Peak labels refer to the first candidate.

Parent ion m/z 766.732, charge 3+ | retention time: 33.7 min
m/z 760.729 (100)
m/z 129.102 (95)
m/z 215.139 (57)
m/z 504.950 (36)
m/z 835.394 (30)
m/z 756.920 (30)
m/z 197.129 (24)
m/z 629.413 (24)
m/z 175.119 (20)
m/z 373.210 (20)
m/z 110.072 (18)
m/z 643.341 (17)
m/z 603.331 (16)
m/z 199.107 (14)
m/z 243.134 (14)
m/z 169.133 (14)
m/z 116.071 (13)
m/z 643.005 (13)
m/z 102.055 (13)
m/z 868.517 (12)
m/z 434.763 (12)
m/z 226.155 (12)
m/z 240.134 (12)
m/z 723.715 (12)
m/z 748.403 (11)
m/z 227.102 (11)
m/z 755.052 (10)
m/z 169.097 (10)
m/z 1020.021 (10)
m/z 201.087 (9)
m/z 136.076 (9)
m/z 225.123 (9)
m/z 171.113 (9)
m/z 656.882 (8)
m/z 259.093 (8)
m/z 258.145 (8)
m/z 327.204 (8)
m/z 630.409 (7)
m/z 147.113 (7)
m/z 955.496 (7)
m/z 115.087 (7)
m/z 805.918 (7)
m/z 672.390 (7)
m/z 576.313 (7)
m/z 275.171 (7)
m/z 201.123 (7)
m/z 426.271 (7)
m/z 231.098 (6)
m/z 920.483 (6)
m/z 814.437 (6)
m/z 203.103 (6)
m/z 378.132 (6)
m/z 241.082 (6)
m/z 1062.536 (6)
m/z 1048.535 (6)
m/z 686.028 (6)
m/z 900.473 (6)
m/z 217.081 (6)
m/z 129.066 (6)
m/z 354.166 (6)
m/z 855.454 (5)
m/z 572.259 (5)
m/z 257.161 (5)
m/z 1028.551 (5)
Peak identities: 760.73 [parent-H2O+++] | 215.14 [a2] | 835.39 [b15++] | 756.92 [y14++] | 629.41 [y6] | 175.12 [y1] | 643.34 [y18+++ iso1] | 243.13 [b2] | 643.01 [y18+++] | 102.06 [a1] | 723.72 [y20+++] | 748.40 [y14-NH3++] | 1020.02 [y19-NH3++] | 201.09 [EA internal] | 225.12 [b2-H2O] | 171.11 [AV internal] | 656.88 [y12++] | 955.50 [y18-NH3++] | 805.92 [y15-NH3++] | 814.44 [y15++] | 1062.54 [b20++] | 686.03 [y19+++] | 129.07 [GA internal] | 354.17 [b3-H2O] | 572.26 [b5] | 257.16 [y2-NH3]
Proposed sequence: ELEAEVDAEQRRGADAVKGVR [good, 90%]
Elemental formula: C94H160N32O35; Monoisotopic mass: 2297.1724 Da; Share of listed intensity explained: 48%; Bond coverage: 9 of 20; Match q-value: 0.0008; Stretches of unproven order: A4-E5, A8-E9, Q10-D15, A16-V20

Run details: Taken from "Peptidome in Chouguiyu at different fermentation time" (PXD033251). The sample was sourced from Siniperca chuatsi. The study profiles the peptidome of Chouguiyu, a traditional fermented mandarin fish, after 0, 4 and 8 days of fermentation, with three samples per time point. It aims to identify ACE inhibitory peptides, their precursor proteins, and the microbes whose proteases may form them. Sample details: material: fermented fish (Chouguiyu); treatment: spontaneous fermentation; time: 8 days fermentation; extract: peptide extract (0.01 M HCl, ethanol deproteinised). Which protease was used? None; the peptides were measured undigested. These are HCD spectra acquired on Q Exactive HF.